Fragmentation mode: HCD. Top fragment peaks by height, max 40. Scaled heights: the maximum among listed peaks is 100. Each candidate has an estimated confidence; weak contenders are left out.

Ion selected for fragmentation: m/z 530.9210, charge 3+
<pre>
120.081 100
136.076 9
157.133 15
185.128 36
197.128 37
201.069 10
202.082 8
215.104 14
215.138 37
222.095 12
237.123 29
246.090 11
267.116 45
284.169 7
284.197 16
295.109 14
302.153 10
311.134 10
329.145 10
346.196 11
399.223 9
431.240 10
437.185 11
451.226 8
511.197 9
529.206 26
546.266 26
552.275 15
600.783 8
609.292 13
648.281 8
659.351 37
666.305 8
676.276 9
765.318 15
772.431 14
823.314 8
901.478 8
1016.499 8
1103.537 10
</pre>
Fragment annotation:
- y2 +HK, 284.169
- y3 +F, 431.240
- y4 +D, 546.266
- y5 +I, 659.351
- y6 +I, 772.431
- y7 +E, 901.478
- y8 +D, 1016.499
- y9 +S, 1103.537
- y9++, 552.275
- y10++ +N, 609.292
- y10-NH3++, 600.783
- y11-NH3++, 666.305
- a2, 215.138
- int. NS, 202.082
- int. MN, 246.090
- imm(F), 120.081
Suggested sequence: EIMNSDEIIDFHK (99%)
Elemental formula: C69H107N17O24S
Calculated monoisotopic mass: 1589.7396 Da
Intensity explained: 46%
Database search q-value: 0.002
Precursor neutral mass: 1589.741 Da
Order not fixed by the main ion series: E1-M3, H12-K13